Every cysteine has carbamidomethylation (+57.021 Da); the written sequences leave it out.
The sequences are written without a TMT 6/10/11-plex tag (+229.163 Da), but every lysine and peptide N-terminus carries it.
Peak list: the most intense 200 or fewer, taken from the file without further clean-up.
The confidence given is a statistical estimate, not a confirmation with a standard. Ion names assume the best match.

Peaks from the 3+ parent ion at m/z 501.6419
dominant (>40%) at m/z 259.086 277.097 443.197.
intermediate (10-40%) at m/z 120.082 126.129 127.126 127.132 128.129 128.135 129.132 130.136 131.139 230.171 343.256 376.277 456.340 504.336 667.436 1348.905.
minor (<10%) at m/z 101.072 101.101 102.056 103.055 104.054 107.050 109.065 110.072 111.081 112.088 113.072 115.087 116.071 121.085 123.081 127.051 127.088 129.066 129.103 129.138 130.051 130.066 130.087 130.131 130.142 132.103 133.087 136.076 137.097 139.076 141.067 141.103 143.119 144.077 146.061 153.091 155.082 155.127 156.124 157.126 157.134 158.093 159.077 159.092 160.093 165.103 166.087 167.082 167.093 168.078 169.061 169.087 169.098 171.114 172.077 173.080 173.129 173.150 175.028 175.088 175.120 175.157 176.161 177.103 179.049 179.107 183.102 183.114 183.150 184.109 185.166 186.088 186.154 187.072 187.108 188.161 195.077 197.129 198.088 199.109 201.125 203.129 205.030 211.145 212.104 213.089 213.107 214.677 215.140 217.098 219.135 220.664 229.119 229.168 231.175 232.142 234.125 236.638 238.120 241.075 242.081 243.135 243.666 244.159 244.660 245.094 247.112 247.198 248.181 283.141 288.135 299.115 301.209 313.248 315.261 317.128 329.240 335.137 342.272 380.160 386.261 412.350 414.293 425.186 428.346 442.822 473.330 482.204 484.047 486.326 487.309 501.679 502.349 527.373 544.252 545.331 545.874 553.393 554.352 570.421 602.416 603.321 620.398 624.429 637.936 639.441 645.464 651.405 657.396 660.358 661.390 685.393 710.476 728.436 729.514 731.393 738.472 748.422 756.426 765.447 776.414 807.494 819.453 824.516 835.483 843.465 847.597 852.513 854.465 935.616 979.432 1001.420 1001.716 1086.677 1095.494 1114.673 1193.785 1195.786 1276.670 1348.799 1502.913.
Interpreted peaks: 376.28 y1 +K | 504.34 y2 +Q | 651.41 y3 +F | 765.45 y4 +N | 343.26 b1 +I | 456.34 b2 +I | 553.39 b3 +P | 667.44 b4 +N | 738.47 b5 +A | 852.51 b6 +N | 486.33 y2-H2O | 487.31 y2-NH3 | 244.16 y2-NH3^2+ | 748.42 y4-NH3 | 819.45 y5-NH3 | 835.48 b6-NH3 | 315.26 a1 | 428.35 a2 | 639.44 a4 | 710.48 a5 | 824.52 a6 | 1502.91 p | 283.14 int PNA | 544.25 int PNANF | 101.07 Q immonium | 120.08 F immonium | 230.17 cleaved tag | 126.13 tag reporter | 127.13 tag reporter | 127.13 tag reporter | 128.13 tag reporter | 128.14 tag reporter | 129.13 tag reporter | 129.14 tag reporter | 130.13 tag reporter | 130.14 tag reporter | 130.14 tag reporter | 131.14 tag reporter | 121.09 F immonium isotope | 231.18 cleaved tag isotope | 244.66 y2-NH3^2+ isotope
ID: IIPNANFQK (about even, 50%); or ILPNANFQK (about even, 50%)

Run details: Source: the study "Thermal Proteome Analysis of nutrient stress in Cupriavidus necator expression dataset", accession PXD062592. Organism of origin: Cupriavidus necator H16. The sample: strain: H16; material: cells. Proteolytic enzyme: trypsin. Mass spectrometer: Q Exactive. Fragment m/z values are singly charged equivalents where a charge could be assigned, and as recorded otherwise.